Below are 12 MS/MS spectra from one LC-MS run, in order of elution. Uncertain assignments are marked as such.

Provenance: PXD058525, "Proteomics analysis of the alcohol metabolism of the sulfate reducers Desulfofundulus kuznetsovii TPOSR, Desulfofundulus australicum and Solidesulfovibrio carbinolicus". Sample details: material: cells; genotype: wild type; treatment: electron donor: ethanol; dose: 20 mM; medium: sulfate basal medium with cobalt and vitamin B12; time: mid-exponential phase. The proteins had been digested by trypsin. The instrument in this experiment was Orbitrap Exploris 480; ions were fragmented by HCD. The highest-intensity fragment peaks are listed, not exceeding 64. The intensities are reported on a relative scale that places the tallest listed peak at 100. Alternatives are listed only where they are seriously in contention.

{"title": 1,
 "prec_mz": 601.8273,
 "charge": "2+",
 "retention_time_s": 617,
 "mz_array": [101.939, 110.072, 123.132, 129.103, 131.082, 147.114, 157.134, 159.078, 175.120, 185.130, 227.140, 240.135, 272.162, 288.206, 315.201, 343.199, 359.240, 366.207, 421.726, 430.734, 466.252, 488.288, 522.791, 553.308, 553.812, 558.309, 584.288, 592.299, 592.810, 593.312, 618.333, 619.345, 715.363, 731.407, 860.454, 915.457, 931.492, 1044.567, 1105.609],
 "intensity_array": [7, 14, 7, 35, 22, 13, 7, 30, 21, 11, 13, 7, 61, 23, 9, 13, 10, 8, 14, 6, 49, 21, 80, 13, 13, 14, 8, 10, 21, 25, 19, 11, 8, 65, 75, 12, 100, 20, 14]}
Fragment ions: 175.120 y1; 288.206 y2; 359.240 y3; 488.288 y4; 731.407 y6; 366.207 y6²⁺; 860.454 y7; 430.734 y7²⁺; 931.492 y8; 466.252 y8²⁺; 1044.567 y9; 522.791 y9²⁺; 558.309 y10²⁺; 159.078 b2; 272.162 b3; 343.199 b4; 715.363 b7; 915.457 b9; 421.726 y7-H2O²⁺; 131.082 a2; 592.810 p-H2O²⁺; 593.312 p-NH3²⁺; 157.134 internal AL-CO; 185.130 internal AL
Peptide: SALAEKDEALR - 0.99
Modifications: none; Share of listed intensity explained: 79%

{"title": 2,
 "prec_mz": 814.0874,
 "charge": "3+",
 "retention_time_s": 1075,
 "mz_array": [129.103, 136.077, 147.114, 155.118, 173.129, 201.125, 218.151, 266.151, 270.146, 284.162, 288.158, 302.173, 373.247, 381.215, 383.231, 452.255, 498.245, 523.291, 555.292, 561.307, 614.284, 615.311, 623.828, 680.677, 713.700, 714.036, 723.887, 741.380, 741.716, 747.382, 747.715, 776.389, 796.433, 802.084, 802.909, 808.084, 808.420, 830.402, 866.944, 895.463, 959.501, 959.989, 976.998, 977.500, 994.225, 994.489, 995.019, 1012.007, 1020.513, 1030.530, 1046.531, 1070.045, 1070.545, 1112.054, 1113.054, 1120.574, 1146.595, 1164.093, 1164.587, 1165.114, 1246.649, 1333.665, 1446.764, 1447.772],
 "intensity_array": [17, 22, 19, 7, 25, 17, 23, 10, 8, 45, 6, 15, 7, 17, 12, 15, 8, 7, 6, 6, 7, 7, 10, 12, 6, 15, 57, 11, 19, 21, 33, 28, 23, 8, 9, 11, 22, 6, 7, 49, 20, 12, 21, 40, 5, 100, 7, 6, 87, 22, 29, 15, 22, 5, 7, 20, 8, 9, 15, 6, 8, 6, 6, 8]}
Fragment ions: 147.114 y1; 218.151 y2; 381.215 y3; 452.255 y4; 523.291 y5; 994.489 y10; 802.909 y15²⁺; 866.944 y16²⁺; 895.463 y17²⁺; 976.998 y18²⁺; 1020.513 y19²⁺; 1070.045 y20²⁺; 713.700 y20³⁺; 1120.574 y21²⁺; 747.382 y21³⁺; 1164.093 y22²⁺; 776.389 y22³⁺; 201.125 b2; 302.173 b3; 561.307 b10²⁺; 1446.764 b13; 723.887 b13²⁺; 959.501 b18²⁺; 995.019 b19²⁺; 1030.530 b20²⁺; 1112.054 b21²⁺; 129.103 y1-H2O; 1012.007 y19-NH3²⁺; 284.162 b3-H2O; 383.231 b4-H2O; 173.129 a2; 808.084 p-H2O³⁺; 808.420 p-NH3³⁺; 270.146 internal STV-H2O; 288.158 internal STV; 136.077 imm. Y; 714.036 y20³⁺ M+1; 747.715 y21³⁺ M+1; 977.500 y18²⁺ M+1; 1070.545 y20²⁺ M+1; 1164.587 y22²⁺ M+1; 1447.772 b13 M+1
Peptide: LSTVSYGKERPLDPGTSEAAYAK - 0.99
Modifications: none; Share of listed intensity explained: 81%

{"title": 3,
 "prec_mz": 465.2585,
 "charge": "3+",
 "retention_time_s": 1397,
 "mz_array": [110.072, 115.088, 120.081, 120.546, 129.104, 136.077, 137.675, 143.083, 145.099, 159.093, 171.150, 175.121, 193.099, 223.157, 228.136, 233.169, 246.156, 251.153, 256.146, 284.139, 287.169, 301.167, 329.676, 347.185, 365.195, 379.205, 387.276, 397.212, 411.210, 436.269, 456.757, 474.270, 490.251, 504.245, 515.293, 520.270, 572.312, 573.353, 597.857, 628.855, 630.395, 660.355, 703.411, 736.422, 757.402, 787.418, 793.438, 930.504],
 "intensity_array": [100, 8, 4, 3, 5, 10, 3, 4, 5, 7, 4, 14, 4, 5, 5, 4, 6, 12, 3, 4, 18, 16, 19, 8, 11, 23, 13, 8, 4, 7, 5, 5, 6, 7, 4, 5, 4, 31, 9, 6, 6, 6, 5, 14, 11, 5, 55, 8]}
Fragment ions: 175.121 y1; 387.276 y3; 573.353 y4; 736.422 y5; 793.438 y6; 930.504 y7; 515.293 y8²⁺; 572.312 y9²⁺; 628.855 y10²⁺; 251.153 b2; 365.195 b3; 301.167 b5²⁺; 329.676 b6²⁺; 411.210 b7²⁺; 504.245 b8²⁺; 347.185 b3-H2O; 223.157 a2; 228.136 internal LN; 110.072 imm. H; 136.077 imm. Y; 159.093 imm. W
Peptide: HLNVHGYWLVR - 0.99
Modifications: none; Share of listed intensity explained: 67%

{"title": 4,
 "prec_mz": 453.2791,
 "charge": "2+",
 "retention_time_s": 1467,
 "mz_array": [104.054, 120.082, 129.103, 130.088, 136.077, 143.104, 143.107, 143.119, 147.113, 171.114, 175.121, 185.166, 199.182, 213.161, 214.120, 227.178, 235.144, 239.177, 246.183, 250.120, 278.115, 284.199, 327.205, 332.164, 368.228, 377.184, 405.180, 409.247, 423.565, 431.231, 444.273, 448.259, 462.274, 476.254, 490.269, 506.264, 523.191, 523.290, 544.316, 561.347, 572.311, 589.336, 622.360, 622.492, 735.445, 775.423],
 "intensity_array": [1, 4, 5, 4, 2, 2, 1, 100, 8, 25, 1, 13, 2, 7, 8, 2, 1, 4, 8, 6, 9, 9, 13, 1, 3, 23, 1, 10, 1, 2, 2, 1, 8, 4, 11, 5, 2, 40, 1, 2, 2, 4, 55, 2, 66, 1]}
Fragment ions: 147.113 y1; 246.183 y2; 409.247 y3; 523.290 y4; 622.360 y5; 735.445 y6; 368.228 y6²⁺; 171.114 b2; 284.199 b3; 129.103 y1-H2O; 130.088 y1-NH3; 506.264 y4-NH3; 143.119 a2; 444.273 p-H2O²⁺; 185.166 internal LV-CO; 199.182 internal LL-CO; 213.161 internal LV; 214.120 internal VN; 227.178 internal LL; 250.120 internal NY-CO; 278.115 internal NY; 327.205 internal LVN; 377.184 internal VNY; 476.254 internal VNYV; 490.269 internal LVNY; 136.077 imm. Y
Peptide: GLLVNYVK - 0.99
Modifications: none; Share of listed intensity explained: 91%

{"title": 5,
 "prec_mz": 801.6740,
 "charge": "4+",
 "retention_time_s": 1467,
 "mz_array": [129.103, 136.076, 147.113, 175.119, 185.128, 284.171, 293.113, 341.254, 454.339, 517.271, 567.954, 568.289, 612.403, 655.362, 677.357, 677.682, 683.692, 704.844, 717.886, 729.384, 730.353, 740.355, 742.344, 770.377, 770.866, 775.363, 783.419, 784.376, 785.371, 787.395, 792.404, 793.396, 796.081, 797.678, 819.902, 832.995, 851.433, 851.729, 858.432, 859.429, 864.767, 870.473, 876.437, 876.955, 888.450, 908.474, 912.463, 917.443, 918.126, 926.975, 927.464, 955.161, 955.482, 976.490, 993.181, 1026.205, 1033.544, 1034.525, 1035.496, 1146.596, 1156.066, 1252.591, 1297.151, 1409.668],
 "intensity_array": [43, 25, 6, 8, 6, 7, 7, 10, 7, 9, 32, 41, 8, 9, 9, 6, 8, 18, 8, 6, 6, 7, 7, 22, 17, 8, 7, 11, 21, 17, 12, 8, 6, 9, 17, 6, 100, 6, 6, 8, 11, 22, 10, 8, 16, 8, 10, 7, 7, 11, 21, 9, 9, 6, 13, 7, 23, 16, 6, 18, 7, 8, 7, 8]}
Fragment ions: 147.113 y1; 284.171 y2; 1252.591 y10; 704.844 y12²⁺; 770.377 y13²⁺; 819.902 y14²⁺; 876.437 y15²⁺; 926.975 y16²⁺; 976.490 y17²⁺; 864.767 y23³⁺; 888.450 y24³⁺; 917.443 y25³⁺; 955.161 y26³⁺; 341.254 b3; 454.339 b4; 612.403 b6; 832.995 b16²⁺; 129.103 y1-H2O
Peptide: KVIISAPGKNEDVTIVMGVNDDELRPEHK - 0.90
Modifications: none; Share of listed intensity explained: 26%

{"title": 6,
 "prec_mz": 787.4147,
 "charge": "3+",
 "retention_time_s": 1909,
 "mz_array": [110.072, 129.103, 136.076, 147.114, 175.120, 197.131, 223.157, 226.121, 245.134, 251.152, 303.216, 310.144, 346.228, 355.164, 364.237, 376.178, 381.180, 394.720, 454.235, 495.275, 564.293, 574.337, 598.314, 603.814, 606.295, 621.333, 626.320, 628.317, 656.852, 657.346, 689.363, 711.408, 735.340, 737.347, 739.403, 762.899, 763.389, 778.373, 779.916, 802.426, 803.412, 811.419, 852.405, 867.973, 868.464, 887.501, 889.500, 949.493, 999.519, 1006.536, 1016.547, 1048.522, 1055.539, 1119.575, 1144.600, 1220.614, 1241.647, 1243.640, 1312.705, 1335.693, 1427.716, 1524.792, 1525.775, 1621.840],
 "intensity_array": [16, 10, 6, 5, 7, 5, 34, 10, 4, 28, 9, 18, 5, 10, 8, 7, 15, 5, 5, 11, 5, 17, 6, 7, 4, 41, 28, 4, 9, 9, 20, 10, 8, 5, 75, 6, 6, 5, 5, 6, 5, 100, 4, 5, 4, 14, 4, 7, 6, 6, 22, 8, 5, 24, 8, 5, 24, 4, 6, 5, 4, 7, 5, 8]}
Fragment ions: 175.120 y1; 303.216 y2; 574.337 y5; 689.363 y6; 394.720 y7²⁺; 887.501 y8; 1016.547 y9; 1144.600 y10; 1241.647 y11; 621.333 y11²⁺; 1312.705 y12; 656.852 y12²⁺; 1427.716 y13; 1524.792 y14; 762.899 y14²⁺; 1621.840 y15; 811.419 y15²⁺; 867.973 y16²⁺; 1055.539 y19²⁺; 251.152 b2; 364.237 b3; 495.275 b4; 626.320 b5; 739.403 b6; 1119.575 b10; 999.519 y9-NH3; 564.293 y10-NH3²⁺; 802.426 y15-H2O²⁺; 346.228 b3-H2O; 223.157 a2; 711.408 a6; 226.121 internal PQ; 245.134 internal LM; 310.144 internal PPD; 355.164 internal PQE; 376.178 internal LMM; 381.180 internal PPDA; 454.235 internal PQEV; 606.295 internal PPDAPQ; 110.072 imm. H
Peptide: HILMMLPPDAPQEVVDAAEKR - 0.99
Modifications: none; Share of listed intensity explained: 83%

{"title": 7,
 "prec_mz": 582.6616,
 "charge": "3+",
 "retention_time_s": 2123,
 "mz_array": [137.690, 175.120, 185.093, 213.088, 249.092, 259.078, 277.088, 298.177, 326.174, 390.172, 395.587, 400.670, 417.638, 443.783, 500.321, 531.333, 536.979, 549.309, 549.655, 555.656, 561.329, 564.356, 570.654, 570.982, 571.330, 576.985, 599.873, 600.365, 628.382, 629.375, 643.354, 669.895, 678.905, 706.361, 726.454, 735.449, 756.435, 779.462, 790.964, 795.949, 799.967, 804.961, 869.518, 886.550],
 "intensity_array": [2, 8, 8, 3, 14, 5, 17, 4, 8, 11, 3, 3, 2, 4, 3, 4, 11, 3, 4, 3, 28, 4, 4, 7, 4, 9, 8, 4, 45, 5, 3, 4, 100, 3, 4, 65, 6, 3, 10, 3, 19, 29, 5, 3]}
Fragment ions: 175.120 y1; 531.333 y4; 886.550 y7; 443.783 y7²⁺; 500.321 y8²⁺; 564.356 y9²⁺; 599.873 y10²⁺; 628.382 y11²⁺; 678.905 y12²⁺; 735.449 y13²⁺; 799.967 y14²⁺; 277.088 b2; 390.172 b3; 643.354 y5-NH3; 756.435 y6-NH3; 869.518 y7-NH3; 669.895 y12-H2O²⁺; 726.454 y13-H2O²⁺; 790.964 y14-H2O²⁺; 213.088 b2-CH4SO; 259.078 b2-H2O; 326.174 b3-CH4SO; 249.092 a2; 561.329 p-CH4SO³⁺; 576.985 p-NH3³⁺
Peptide: M(ox)ELTGAQILLESLRR - 0.99
Modifications: oxidation on M1; Share of listed intensity explained: 78%

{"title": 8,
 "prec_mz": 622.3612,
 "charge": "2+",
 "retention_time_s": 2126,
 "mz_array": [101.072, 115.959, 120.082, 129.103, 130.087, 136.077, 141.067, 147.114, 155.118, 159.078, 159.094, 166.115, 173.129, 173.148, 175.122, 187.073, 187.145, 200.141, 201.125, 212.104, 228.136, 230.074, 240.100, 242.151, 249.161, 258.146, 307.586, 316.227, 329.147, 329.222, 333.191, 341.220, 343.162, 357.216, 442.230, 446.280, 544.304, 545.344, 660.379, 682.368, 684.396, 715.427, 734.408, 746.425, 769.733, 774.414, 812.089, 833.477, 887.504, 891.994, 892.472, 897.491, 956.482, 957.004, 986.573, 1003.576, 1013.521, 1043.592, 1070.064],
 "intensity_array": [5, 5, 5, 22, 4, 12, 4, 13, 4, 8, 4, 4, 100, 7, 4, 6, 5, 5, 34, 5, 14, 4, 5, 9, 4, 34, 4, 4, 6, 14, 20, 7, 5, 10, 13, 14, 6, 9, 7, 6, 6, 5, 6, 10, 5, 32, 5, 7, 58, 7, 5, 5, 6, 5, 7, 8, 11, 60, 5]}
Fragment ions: 147.114 y1; 333.191 y2; 446.280 y3; 545.344 y4; 660.379 y5; 774.414 y6; 887.504 y7; 986.573 y8; 1043.592 y9; 201.125 b2; 258.146 b3; 357.216 b4; 129.103 y1-H2O; 130.087 y1-NH3; 173.129 a2; 329.222 a4; 200.141 internal IN-CO; 228.136 internal IN; 329.147 internal NDV; 343.162 internal IND; 442.230 internal VIND; 159.094 imm. W
Peptide: SLGVINDVLWK - 0.99
Modifications: none; Share of listed intensity explained: 69%

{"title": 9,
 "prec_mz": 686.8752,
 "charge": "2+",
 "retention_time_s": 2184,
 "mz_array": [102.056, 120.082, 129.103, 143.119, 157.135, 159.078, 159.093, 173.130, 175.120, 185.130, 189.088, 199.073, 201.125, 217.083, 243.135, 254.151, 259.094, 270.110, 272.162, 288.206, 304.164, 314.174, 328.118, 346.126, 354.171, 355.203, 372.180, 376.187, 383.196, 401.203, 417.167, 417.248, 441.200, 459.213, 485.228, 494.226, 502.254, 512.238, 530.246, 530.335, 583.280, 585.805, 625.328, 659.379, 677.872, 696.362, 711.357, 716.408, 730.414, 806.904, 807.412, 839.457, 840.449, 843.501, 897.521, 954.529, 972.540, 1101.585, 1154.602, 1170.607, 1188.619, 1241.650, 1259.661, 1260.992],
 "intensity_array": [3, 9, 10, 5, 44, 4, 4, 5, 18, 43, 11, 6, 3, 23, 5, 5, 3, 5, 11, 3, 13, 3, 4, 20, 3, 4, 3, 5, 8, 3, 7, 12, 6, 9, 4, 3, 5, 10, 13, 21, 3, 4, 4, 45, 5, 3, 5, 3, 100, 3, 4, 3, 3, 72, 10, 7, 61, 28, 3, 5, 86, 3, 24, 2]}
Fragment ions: 175.120 y1; 304.164 y2; 417.248 y3; 530.335 y4; 659.379 y5; 730.414 y6; 843.501 y7; 972.540 y8; 1101.585 y9; 1188.619 y10; 1259.661 y11; 185.130 b2; 272.162 b3; 401.203 b4; 530.246 b5; 954.529 y8-H2O; 1170.607 y10-H2O; 585.805 y10-H2O²⁺; 1241.650 y11-H2O; 254.151 b3-H2O; 383.196 b4-H2O; 512.238 b5-H2O; 625.328 b6-H2O; 696.362 b7-H2O; 157.135 a2; 502.254 a5; 677.872 p-H2O²⁺; 159.078 internal AS; 189.088 internal SE-CO; 199.073 internal SE-H2O; 217.083 internal SE; 243.135 internal EL; 259.094 internal EE; 314.174 internal ELA; 328.118 internal SEE-H2O; 346.126 internal SEE; 354.171 internal EEL-H2O; 372.180 internal EEL; 417.167 internal ASEE; 459.213 internal SEEL; 102.056 imm. E
Peptide: LASEELAELLER - 0.99
Modifications: none; Share of listed intensity explained: 88%

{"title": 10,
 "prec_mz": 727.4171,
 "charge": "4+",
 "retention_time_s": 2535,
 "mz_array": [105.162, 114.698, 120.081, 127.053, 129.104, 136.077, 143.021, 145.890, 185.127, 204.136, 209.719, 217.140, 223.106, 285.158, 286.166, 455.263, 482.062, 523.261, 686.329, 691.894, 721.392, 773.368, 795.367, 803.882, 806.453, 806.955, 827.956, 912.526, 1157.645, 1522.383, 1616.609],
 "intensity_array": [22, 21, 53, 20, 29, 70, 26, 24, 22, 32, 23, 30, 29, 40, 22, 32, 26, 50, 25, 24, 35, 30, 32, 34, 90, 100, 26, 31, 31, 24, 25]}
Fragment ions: 204.136 y2; 1157.645 y12; 721.392 y15²⁺; 806.453 y17²⁺; 912.526 y19²⁺; 285.158 b3; 455.263 b5; 129.104 y1-H2O; 806.955 y17²⁺ M+1
Peptide: GNLVAVVSNGTAVLGLGNIGALAGKPVMEGK - 0.60

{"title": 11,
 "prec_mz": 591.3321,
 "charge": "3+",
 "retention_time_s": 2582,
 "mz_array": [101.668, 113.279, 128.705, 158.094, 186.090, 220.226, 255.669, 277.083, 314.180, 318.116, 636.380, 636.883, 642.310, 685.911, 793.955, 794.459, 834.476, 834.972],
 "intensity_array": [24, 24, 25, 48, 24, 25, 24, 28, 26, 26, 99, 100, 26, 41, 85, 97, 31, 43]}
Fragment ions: 636.380 y10²⁺; 685.911 y11²⁺; 793.955 y13²⁺; 186.090 b2; 158.094 a2; 636.883 y10²⁺ M+1; 794.459 y13²⁺ M+1
Peptide: NASEVPLLFDLLRER - 0.60

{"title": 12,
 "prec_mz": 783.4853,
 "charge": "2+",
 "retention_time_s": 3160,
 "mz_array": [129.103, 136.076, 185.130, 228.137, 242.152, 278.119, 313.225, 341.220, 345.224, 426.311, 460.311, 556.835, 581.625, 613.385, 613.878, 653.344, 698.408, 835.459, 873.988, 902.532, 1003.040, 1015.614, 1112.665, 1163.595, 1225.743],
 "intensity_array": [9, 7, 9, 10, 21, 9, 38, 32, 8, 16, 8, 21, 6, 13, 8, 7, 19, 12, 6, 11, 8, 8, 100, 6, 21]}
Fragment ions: 460.311 y4; 902.532 y8; 1015.614 y9; 1112.665 y10; 556.835 y10²⁺; 1225.743 y11; 613.385 y11²⁺; 185.130 b2; 242.152 b3; 341.220 b4; 129.103 y1-H2O; 313.225 a4; 228.137 internal AGV
Peptide: LAGVLPIEEAISLLK - 0.99
Modifications: none; Share of listed intensity explained: 73%